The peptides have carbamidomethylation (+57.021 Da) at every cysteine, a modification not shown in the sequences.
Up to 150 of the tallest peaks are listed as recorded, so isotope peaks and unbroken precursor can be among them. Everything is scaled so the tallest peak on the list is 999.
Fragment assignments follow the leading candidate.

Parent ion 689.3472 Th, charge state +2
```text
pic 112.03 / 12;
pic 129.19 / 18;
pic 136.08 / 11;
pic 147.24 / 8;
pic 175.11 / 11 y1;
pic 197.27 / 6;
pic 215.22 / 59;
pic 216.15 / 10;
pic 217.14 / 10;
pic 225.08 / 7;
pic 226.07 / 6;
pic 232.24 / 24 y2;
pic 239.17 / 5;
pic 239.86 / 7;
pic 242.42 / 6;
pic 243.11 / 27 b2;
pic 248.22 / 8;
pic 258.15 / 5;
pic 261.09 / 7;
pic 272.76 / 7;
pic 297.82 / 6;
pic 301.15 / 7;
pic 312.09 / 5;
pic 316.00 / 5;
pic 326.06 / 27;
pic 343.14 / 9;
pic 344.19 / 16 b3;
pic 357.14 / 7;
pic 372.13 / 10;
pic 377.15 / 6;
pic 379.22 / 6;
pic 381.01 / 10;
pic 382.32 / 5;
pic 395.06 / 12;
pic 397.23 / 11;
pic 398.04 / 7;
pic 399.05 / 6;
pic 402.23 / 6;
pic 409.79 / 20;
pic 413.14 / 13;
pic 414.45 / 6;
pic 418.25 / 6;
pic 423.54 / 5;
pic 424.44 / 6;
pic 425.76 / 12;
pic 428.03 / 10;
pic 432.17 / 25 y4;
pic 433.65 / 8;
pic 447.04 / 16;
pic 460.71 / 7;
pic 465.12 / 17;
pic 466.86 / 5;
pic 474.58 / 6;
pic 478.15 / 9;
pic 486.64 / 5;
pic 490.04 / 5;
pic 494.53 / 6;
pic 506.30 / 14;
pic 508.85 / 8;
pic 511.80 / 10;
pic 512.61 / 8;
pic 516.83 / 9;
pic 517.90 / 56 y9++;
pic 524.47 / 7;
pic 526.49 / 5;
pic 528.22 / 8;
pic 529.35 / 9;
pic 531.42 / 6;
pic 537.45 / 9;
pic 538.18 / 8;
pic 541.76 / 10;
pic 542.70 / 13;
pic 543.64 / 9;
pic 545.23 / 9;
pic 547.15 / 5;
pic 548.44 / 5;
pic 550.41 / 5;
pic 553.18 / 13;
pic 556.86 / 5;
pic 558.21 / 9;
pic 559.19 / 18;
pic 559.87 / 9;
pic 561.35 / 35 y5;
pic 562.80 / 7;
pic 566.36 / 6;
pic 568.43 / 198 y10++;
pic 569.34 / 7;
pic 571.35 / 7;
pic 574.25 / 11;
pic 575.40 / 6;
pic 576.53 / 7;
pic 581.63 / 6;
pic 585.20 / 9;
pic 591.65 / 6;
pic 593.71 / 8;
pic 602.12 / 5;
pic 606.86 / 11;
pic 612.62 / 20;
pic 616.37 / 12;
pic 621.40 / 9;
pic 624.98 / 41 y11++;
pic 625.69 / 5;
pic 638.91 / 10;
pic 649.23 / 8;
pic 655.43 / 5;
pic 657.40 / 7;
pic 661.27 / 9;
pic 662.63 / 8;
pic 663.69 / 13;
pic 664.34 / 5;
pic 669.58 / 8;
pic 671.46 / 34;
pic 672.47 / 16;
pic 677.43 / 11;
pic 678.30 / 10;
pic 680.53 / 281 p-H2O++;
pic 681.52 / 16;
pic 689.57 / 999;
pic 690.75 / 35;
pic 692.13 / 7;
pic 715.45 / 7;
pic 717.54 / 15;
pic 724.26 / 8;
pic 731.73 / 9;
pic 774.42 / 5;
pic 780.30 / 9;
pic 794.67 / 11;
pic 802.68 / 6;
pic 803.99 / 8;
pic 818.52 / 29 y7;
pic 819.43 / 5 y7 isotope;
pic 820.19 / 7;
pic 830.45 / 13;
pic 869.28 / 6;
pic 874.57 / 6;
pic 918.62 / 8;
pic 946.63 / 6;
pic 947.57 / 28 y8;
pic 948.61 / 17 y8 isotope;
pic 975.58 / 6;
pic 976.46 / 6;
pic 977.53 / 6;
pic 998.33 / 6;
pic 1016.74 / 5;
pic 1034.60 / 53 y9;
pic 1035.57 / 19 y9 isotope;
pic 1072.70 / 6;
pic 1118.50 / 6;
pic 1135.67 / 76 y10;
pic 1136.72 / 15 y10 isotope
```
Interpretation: EITSEEKESLGR, 0.99
Calculated mass: 1376.6783 Da | Precursor error: +1.1 ppm | Share of listed intensity explained: 30% | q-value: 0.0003 | Residues the ladder does not order: E6-K7, S9-L10

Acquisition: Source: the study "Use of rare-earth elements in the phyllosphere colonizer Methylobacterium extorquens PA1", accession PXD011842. Source species: Methylorubrum extorquens PA1. Sample conditions: strain: PA1; material: bacterial cells. Proteins were subjected to digestion with trypsin. Fragmentation by HCD; spectra measured on Orbitrap Fusion. Fragment tolerance: 0.5 m/z.